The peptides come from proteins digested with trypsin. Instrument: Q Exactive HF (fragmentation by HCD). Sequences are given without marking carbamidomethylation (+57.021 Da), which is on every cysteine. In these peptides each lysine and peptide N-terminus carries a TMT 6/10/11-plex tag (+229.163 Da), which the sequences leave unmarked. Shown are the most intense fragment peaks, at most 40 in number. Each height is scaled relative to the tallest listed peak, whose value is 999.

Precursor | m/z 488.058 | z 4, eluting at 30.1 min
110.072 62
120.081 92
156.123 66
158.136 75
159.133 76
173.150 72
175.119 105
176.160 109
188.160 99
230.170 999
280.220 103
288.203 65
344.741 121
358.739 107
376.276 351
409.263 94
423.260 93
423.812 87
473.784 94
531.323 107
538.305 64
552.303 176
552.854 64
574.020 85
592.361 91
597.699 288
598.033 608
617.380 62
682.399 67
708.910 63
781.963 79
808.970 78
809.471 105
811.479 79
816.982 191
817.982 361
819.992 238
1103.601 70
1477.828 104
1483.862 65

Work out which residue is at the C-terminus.
It is lysine (K).

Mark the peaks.
376.276 → y1
423.812 → y3^2+
552.854 → y5^2+
617.380 → y6^2+
358.739 → b2^2+
423.260 → b3^2+
1103.601 → b5
552.303 → b5^2+
230.170 → tag ion

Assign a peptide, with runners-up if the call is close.
KEEEELKK
Certainty: 99%

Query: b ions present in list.
b2, b3 and b5.